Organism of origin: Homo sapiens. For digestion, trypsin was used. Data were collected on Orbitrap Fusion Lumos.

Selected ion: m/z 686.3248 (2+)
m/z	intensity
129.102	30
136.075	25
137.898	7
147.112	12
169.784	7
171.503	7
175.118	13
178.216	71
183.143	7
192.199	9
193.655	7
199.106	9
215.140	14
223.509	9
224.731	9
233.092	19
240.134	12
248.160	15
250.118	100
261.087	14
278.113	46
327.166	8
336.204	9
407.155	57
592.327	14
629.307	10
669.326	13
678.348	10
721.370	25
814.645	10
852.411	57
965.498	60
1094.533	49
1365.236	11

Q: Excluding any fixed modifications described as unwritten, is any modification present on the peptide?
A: No, none.

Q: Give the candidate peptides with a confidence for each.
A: NYELMESEKTK
Confidence: 99%

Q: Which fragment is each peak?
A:
147.11 y1
248.16 y2
592.33 y5
721.37 y6
852.41 y7
965.50 y8
1094.53 y9
629.31 y10^2+
278.11 b2
407.16 b3
129.10 y1-18
261.09 b2-17
250.12 a2
136.08 Y immonium

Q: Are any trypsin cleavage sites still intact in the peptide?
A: 1 missed: after K9.

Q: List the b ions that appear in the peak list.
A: b2 and b3.